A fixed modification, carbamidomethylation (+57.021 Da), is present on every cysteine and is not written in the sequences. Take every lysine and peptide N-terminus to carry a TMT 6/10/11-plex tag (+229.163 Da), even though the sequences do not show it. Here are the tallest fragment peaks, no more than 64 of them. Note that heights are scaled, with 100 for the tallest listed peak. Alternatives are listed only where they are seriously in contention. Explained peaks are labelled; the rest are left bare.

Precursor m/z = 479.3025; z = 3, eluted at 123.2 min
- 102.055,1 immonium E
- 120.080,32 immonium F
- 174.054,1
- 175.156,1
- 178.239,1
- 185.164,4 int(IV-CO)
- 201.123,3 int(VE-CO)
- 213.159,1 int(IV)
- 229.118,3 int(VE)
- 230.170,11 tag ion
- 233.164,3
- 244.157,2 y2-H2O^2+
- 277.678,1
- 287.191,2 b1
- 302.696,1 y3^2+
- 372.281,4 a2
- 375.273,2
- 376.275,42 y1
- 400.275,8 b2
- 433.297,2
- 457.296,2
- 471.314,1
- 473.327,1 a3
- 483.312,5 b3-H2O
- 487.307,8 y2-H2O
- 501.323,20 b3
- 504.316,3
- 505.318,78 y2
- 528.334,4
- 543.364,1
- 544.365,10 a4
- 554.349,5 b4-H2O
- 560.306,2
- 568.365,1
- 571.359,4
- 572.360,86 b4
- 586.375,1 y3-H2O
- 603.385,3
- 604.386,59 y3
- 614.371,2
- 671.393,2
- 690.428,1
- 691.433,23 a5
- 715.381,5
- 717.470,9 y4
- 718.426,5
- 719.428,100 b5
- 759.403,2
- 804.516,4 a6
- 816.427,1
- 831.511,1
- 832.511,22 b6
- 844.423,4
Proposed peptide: GITAFIVEK
Reliability: 99%
Formula: C62[13C]8H116N12[15N]2O17; Calculated monoisotopic mass: 1434.8852 Da; Explained intensity: 91%; Bonds covered: 8 of 8; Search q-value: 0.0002; Species: Felis catus; Observed mass: 1434.886 Da; Order not fixed by the main ion series: none

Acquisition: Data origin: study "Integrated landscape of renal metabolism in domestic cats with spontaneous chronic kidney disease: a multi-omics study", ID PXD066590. The specimen is from Felis catus. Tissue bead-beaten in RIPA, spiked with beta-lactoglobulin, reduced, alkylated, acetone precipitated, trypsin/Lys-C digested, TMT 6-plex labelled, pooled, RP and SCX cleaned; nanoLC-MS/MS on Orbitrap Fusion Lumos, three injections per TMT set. Experimental condition: material: kidney medulla. The proteins had been digested by trypsin. The data come from Orbitrap Fusion Lumos.